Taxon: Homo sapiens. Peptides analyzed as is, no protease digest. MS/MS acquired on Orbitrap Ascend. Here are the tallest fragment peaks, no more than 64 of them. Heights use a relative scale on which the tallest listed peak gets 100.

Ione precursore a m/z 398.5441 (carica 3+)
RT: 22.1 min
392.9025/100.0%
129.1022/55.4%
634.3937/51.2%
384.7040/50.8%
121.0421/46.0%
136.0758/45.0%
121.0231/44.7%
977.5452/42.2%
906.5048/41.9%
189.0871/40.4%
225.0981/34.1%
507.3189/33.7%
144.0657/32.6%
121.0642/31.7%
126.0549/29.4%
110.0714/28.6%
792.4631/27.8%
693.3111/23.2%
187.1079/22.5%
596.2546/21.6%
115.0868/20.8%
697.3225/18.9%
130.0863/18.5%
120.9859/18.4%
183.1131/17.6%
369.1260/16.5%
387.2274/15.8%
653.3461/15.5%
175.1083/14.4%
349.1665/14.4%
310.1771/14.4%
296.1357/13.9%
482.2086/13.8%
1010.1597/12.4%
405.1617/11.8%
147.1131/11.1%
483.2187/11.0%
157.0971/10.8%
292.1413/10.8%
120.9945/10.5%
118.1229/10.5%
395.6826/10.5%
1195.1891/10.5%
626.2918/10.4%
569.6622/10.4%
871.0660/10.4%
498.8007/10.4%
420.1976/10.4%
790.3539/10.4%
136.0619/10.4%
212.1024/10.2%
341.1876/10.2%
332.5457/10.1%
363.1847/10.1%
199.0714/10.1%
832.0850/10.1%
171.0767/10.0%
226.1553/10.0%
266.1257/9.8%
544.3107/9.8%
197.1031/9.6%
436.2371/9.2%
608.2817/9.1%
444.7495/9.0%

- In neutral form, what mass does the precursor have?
  The value is 1192.610 Da, the product of (m/z − 1.00728) and 3.

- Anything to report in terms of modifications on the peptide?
  Modifications to report: none.

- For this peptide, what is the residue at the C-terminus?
  Residue: lysine (K).

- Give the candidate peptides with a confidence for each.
  1) DTANGTPKVYK (99%)

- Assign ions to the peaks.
  y1: 147.1131
y2: 310.1771
y5: 634.3937
y7: 792.4631
y8: 906.5048
y9: 977.5452
y1-H2O: 129.1022
y1-NH3: 130.0863
y8-H2O++: 444.7495
b2-H2O: 199.0714
a2: 189.0871
imm Y: 136.0758

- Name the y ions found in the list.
  y1, y2, y5, y7, y8 and y9.

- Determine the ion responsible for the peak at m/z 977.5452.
  Identity of m/z 977.5452: y9 - the last 9 residues (ANGTPKVYK), charge 1+.